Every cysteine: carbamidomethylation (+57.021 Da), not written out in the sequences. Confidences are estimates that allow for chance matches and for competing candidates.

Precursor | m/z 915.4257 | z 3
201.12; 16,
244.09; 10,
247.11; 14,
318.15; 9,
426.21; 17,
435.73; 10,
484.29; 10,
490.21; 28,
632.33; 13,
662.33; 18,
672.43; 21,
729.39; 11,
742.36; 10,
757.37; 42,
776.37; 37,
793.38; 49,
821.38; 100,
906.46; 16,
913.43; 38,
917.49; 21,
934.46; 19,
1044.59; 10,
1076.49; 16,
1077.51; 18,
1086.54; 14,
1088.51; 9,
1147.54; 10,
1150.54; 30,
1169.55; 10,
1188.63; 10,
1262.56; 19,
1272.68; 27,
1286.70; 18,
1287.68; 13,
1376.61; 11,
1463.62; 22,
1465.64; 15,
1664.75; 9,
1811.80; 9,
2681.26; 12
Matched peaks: 662.33 [y5]; 776.37 [y6 +N]; 913.43 [y7 +H]; 1076.49 [y8 +Y]; 1147.54 [y9 +A]; 1376.61 [y11 +DN]; 1463.62 [y12 +S]; 490.21 [b4]; 821.38 [b7 +PPH]; 934.46 [b8 +I]; 742.36 [b13++]; 426.21 [b4-CH4SO]; 757.37 [b7-CH4SO]; 1150.54 [b10-H2O]; 632.33 [b11-H2O++]; 793.38 [a7]; 906.46 [a8]; 201.12 [internal SI]; 244.09 [internal QD]
Best hit: RGEM[Oxidation]PPHIFSISDNAYHNMLQDR (very high)
PTMs: oxidation on M4 | Mass error: -1.5 ppm | Explained intensity: 63% | Bond coverage: 11 of 22 | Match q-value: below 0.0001 | Precursor neutral mass: 2743.255 Da

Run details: Sample: Schistosoma mansoni. The sample: material: male posterior third (back end); time: adult, 45 days after mouse infection; sex: male. The enzyme used for digestion was trypsin.